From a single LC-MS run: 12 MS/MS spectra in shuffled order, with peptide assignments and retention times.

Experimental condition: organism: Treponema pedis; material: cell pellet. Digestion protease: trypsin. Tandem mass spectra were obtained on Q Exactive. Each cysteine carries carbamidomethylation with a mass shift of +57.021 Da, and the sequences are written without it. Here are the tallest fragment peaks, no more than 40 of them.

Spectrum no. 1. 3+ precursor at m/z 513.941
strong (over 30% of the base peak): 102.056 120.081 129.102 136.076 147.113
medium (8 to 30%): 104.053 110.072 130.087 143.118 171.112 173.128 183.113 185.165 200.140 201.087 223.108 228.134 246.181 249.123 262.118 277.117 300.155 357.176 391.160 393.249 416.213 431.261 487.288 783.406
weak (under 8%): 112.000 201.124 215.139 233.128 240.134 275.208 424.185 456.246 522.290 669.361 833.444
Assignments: 102.056 immonium E, 120.081 immonium F, 129.102 y1-H2O, 130.087 y1-NH3, 147.113 y1, 246.181 y2, 300.155 internal EAV, 357.176 internal LEN, 391.160 internal ENF, 393.249 y3, 416.213 b4, 424.185 internal FEF, 456.246 internal VLEN, 522.290 y4, 669.361 y5, 783.406 y6
ID: SKEAVLENFEFVK
Est. probability: 99%
Eluted at 47.5 min

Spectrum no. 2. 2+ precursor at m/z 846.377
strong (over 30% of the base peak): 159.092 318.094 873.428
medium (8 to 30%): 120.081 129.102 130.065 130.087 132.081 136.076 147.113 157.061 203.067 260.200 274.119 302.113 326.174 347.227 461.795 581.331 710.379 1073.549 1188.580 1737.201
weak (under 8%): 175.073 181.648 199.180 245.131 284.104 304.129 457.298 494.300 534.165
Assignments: 120.081 immonium F, 129.102 y1-H2O, 130.087 y1-NH3, 136.076 immonium Y, 147.113 y1, 159.092 immonium W, 175.073 a2, 203.067 b2, 260.200 y2, 274.119 internal DW-CO, 302.113 internal DW, 318.094 b3, 347.227 y3, 494.300 y4, 581.331 y5, 710.379 y6, 873.428 y7, 1073.549 y9, 1188.580 y10
ID: SDDWDTVYESFSLK
Est. probability: 99%
Eluted at 65.5 min

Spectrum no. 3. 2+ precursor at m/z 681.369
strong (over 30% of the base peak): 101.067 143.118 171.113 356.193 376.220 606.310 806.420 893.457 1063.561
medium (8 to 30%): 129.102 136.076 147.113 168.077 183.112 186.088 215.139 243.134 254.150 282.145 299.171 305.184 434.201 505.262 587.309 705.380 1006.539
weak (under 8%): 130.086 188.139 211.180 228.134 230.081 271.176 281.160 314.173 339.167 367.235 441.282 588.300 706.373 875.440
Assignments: 129.102 y1-H2O, 130.086 y1-NH3, 143.118 a2, 147.113 y1, 171.113 b2, 186.088 internal QG, 271.176 a3, 281.160 b3-H2O, 282.145 b3-NH3, 299.171 b3, 305.184 y3, 339.167 b4-NH3, 356.193 b4, 376.220 y4, 505.262 y5, 587.309 y12-H2O^2+, 588.300 y6-H2O, 606.310 y6, 705.380 y7, 806.420 y8, 875.440 y9-H2O, 893.457 y9, 1006.539 y10, 1063.561 y11
ID: GLQGISTVTEAGTK
Est. probability: 99%
Eluted at 35.4 min

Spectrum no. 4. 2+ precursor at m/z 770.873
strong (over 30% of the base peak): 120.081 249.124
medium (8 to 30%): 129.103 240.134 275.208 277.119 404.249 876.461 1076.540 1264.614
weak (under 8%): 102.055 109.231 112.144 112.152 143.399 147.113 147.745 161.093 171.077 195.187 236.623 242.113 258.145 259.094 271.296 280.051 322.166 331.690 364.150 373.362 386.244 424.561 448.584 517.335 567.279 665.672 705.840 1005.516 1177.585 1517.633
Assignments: 102.055 immonium E, 120.081 immonium F, 129.103 y1-H2O, 147.113 y1, 240.134 internal EK-H2O, 249.124 a2, 258.145 internal EK, 259.094 internal EE, 275.208 y2, 277.119 b2, 364.150 b3, 386.244 y3-H2O, 404.249 y3, 517.335 y4, 876.461 y7, 1005.516 y8, 1076.540 y9, 1177.585 y10, 1264.614 y11
ID: FESTAETEEIEKK
Est. probability: 99%
Eluted at 24.9 min

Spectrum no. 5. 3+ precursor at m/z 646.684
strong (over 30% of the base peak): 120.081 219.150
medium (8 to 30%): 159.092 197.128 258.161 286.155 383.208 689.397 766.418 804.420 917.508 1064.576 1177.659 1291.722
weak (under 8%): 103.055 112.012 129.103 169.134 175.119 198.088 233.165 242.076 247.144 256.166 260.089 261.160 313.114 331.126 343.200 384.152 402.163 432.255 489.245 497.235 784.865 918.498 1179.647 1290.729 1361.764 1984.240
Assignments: 120.081 immonium F, 175.119 y1, 219.150 a2, 233.165 internal LF-CO, 242.076 internal DGS-H2O, 247.144 b2, 256.166 internal AAL, 260.089 internal DGS, 261.160 internal LF, 331.126 internal DGSA, 343.200 internal SAAL, 432.255 y4, 689.397 y6, 804.420 y7, 917.508 y8, 1064.576 y9, 1177.659 y10, 1290.729 y11, 1291.722 y11 isotope, 1361.764 y12
ID: FVDGSAALLFLDKELGSR
Est. probability: 99%
Eluted at 67.0 min

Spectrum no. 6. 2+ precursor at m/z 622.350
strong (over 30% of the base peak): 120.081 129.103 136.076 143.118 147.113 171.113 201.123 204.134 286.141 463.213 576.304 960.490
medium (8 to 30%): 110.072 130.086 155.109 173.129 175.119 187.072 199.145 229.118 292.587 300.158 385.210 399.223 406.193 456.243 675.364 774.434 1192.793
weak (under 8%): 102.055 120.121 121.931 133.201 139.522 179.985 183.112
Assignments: 102.055 immonium E, 129.103 y1-H2O, 130.086 y1-NH3, 143.118 a2, 147.113 y1, 171.113 b2, 187.072 internal GE, 199.145 internal VV, 201.123 internal EV-CO, 204.134 y2, 229.118 internal EV, 286.141 internal GEV, 385.210 internal GEVV, 399.223 internal IGEV, 406.193 y4, 463.213 y5, 576.304 y6, 675.364 y7, 774.434 y8, 960.490 y10
ID: IGIGEVVLGSDGK
Est. probability: 99%
Eluted at 49.1 min

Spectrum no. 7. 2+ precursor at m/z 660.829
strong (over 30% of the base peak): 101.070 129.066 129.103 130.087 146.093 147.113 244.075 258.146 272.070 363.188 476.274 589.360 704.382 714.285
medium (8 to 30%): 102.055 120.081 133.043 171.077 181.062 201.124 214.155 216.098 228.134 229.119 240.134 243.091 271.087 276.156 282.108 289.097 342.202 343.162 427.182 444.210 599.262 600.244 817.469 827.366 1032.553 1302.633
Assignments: 101.070 a1, 102.055 immonium E, 129.103 y1-H2O, 130.087 y1-NH3, 133.043 immonium C(cam), 147.113 y1, 201.124 internal LS, 216.098 internal TN, 228.134 internal NL, 229.119 internal LD, 258.146 y2-H2O, 271.087 b2-H2O, 272.070 b2-NH3, 276.156 y2, 289.097 b2, 342.202 internal LDL, 343.162 internal NLD, 363.188 y3, 444.210 internal TNLD, 476.274 y4, 589.360 y5, 599.262 b5-H2O, 600.244 b5-NH3, 704.382 y6, 714.285 b6-H2O, 817.469 y7, 827.366 b7-H2O, 1032.553 y9
ID: QCTNLDLLSEK
Est. probability: 99%
Eluted at 39.9 min

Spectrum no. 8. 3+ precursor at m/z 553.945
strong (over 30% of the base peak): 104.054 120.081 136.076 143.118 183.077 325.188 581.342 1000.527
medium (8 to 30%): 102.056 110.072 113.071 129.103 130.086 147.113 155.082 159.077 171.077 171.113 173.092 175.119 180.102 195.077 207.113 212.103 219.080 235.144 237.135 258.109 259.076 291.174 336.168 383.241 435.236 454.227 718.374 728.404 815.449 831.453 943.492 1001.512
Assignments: 102.056 a1, 104.054 immonium M, 110.072 immonium H, 120.081 immonium F, 129.103 y1-H2O, 130.086 y1-NH3, 143.118 internal GI-CO, 147.113 y1, 159.077 internal TG, 171.113 internal GI, 173.092 a2, 183.077 b2-H2O, 237.135 internal HV, 258.109 b3, 291.174 y5^2+, 336.168 internal PTH, 383.241 y3, 435.236 y8-NH3^2+, 454.227 b5-H2O, 581.342 y5, 728.404 y6, 815.449 y7, 943.492 y9, 1000.527 y10
ID: EAGITGMGGASFPTHVK
Est. probability: 99%
Eluted at 39.6 min

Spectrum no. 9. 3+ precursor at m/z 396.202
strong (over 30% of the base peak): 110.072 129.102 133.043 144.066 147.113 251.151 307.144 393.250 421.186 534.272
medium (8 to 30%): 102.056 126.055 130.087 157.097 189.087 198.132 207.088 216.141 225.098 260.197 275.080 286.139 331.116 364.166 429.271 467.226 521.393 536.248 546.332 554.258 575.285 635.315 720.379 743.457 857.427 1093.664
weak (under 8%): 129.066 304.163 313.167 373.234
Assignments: 110.072 immonium H, 129.102 y1-H2O, 130.087 y1-NH3, 133.043 immonium C(cam), 147.113 y1, 189.087 a2, 207.088 internal HS-H2O, 225.098 internal HS, 251.151 internal IH, 275.080 internal GGC, 307.144 y2, 364.166 y3, 421.186 y4, 467.226 b4, 534.272 y5, 536.248 b5-H2O, 554.258 b5, 635.315 b6-H2O, 720.379 y7, 857.427 y8
ID: DTIHSVLGGCK
Est. probability: 99%
Eluted at 32.2 min

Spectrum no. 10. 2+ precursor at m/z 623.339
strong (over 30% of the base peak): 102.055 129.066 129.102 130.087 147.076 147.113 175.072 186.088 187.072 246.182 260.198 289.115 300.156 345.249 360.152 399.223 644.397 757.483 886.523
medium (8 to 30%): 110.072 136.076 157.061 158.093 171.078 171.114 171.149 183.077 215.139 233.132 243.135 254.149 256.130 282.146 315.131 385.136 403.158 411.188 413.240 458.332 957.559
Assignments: 102.055 immonium E, 129.102 y1-H2O, 130.087 y1-NH3, 147.076 a2, 147.113 y1, 157.061 b2-H2O, 158.093 internal NA-CO, 171.114 internal IG, 175.072 b2, 186.088 internal NA, 187.072 internal GE, 215.139 internal EI-CO, 243.135 internal EI, 246.182 y2, 282.146 internal EIG-H2O, 289.115 b3, 300.156 internal EIG, 315.131 internal NAE, 345.249 y3, 360.152 b4, 399.223 internal GEIV, 413.240 internal IGEI, 458.332 y4, 644.397 y6, 757.483 y7, 886.523 y8, 957.559 y9
ID: SSNAEIGEIVVK
Est. probability: 99%
Eluted at 37.2 min

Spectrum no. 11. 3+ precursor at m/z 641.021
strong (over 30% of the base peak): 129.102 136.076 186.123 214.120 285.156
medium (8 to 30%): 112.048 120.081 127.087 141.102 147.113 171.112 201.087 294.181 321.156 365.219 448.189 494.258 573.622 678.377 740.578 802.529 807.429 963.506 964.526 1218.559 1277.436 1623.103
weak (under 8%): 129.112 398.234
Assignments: 120.081 immonium F, 129.102 y1-H2O, 136.076 immonium Y, 147.113 y1, 171.112 internal VA, 186.123 a2, 201.087 internal AE, 214.120 b2, 285.156 b3, 294.181 y2, 365.219 y3, 494.258 y4, 678.377 y6, 807.429 y7, 963.506 y9
ID: NVAVIGAGYIGVELAEAFK
Est. probability: 99%
Eluted at 75.2 min

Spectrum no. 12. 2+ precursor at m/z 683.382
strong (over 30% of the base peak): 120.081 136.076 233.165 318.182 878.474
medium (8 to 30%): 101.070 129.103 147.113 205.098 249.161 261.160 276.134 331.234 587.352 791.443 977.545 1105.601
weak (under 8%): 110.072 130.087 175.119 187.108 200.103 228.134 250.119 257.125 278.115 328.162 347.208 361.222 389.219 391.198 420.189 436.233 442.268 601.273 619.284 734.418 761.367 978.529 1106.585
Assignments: 101.070 immonium Q, 120.081 immonium F, 129.103 y1-H2O, 130.087 y1-NH3, 147.113 y1, 187.108 internal VS, 200.103 internal AQ, 205.098 internal FG, 228.134 internal GAV, 233.165 a2, 257.125 internal GAQ, 261.160 b2, 276.134 internal FGA, 318.182 b3, 328.162 internal GAQA, 331.234 y3, 361.222 a4, 389.219 b4, 391.198 internal VSGF, 442.268 y4-NH3, 587.352 y6, 734.418 y7, 791.443 y8, 878.474 y9, 977.545 y10, 1105.601 y12
ID: LFGAVSGFGAQAIK
Est. probability: 99%
Eluted at 52.7 min